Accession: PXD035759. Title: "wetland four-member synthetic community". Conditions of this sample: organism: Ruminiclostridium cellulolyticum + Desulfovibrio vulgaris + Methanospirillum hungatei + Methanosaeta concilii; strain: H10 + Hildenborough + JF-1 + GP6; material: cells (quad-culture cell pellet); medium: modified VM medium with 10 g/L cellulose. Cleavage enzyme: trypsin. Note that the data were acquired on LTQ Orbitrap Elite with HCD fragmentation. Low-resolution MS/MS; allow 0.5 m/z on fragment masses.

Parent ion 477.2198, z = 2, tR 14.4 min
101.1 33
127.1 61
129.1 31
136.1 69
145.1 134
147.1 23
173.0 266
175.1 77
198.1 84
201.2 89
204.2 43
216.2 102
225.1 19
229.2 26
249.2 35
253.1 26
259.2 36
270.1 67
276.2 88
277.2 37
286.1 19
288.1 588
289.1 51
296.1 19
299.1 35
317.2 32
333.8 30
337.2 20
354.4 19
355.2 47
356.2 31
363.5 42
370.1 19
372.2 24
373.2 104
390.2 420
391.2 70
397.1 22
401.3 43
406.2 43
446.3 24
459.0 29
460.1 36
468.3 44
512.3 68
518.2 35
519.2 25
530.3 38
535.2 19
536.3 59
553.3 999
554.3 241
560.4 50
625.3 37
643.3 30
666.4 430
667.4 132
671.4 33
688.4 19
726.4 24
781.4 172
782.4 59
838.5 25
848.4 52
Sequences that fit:
#1 DGDLYNTR (prob. 0.99)
Modifications: none | Formula: C39H60N12O16 | Calculated mass: 952.4250 Da | Precursor mass error: +0.0 ppm | Explained intensity: 70% | Source protein: Peptidase C45 acyl-coenzyme A:6-aminopenicillanic acid acyl-transferase (Ccel_3232, B8I0W6) | Protein's organism: Ruminiclostridium cellulolyticum | Measured neutral mass: 952.425 Da | Stretches of unproven order: none
Peak assignments: 175.1 (y1), 276.2 (y2), 390.2 (y3), 553.3 (y4), 666.4 (y5), 781.4 (y6), 838.5 (y7), 173.0 (b2), 288.1 (b3), 401.3 (b4), 259.2 (y2-17), 372.2 (y3-18), 270.1 (b3-18), 145.1 (a2), 373.2 (y3-17 or a4), 136.1 (imm. Y), 554.3 (y4 isotope), 667.4 (y5 isotope), 782.4 (y6 isotope)